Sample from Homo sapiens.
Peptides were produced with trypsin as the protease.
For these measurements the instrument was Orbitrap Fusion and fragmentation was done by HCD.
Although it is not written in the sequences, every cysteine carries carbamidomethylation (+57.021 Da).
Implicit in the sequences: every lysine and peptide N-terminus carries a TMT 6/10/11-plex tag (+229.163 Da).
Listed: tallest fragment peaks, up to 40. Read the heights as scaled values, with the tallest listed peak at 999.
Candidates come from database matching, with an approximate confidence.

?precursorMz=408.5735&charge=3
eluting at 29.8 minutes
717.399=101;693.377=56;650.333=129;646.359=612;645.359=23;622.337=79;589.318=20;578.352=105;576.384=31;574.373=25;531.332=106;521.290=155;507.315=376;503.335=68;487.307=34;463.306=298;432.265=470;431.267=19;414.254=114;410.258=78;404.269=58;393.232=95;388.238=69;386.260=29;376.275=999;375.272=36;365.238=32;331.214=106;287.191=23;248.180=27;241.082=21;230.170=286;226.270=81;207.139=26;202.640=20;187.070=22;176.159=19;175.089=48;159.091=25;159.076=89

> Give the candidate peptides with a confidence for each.
1) TTVDAMK (99%)

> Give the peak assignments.
internal-DA-CO (159.08), internal-DA (187.07), cleaved tag (230.17), b1 (331.21), y1 (376.28), a2 (404.27), b2-H2O (414.25), b2 (432.27), a3 (503.34), y2 (507.32), b3 (531.33), y3 (578.35), b4 (646.36), y4 (693.38), b5 (717.40)

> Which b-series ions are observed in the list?
b1, b2, b3, b4 and b5.

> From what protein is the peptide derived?
Charged multivesicular body protein 5 (CHMP5, Q9NZZ3), residues 104 to 110.